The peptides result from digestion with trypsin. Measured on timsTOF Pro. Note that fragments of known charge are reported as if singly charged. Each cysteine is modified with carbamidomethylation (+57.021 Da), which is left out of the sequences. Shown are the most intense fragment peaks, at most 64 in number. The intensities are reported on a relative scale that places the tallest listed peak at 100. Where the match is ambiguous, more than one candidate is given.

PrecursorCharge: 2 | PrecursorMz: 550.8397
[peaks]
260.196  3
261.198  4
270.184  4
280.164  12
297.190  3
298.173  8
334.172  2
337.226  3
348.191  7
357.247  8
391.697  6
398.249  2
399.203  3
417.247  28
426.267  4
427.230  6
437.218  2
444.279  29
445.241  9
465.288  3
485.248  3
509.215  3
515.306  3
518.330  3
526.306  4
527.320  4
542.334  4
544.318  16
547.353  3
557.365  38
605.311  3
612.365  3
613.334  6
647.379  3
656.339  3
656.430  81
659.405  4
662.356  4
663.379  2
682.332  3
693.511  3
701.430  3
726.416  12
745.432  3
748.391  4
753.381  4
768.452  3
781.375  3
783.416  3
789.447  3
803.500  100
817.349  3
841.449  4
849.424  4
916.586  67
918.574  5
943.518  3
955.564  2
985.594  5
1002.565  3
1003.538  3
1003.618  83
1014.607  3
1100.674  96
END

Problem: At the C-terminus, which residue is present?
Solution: Residue: lysine (K).

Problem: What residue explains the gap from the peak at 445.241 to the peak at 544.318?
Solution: The gap amounts to 99.077; the matching residue is valine (V) at residue mass 99.068.

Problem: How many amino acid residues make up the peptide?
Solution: It contains 10 residues.

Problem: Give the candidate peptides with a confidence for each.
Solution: PSLFVLSPIK (confidence 0.99)

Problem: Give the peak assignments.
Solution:
| m/z | ion |
|---|---|
| 260.20 | y2 |
| 270.18 | a3 |
| 280.16 | b3-H2O |
| 298.17 | b3 |
| 348.19 | internal-SLF |
| 357.25 | y3 |
| 417.25 | a4 |
| 426.27 | y4-H2O |
| 427.23 | b4-H2O |
| 444.28 | y4 |
| 445.24 | b4 |
| 526.31 | b5-H2O |
| 542.33 | precursor-NH3^2 |
| 544.32 | b5 |
| 557.37 | y5 |
| 656.43 | y6 |
| 726.42 | b7-H2O |
| 803.50 | y7 |
| 916.59 | y8 |
| 985.59 | y9-H2O |
| 1003.62 | y9 |
| 1100.67 | precursor |

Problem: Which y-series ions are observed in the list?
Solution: y2, y3, y4, y5, y6, y7, y8 and y9.

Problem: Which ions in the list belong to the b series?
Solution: b3, b4 and b5.

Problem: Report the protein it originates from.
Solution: Synaptopodin (SYNPO, Q8N3V7), residues 813 to 822.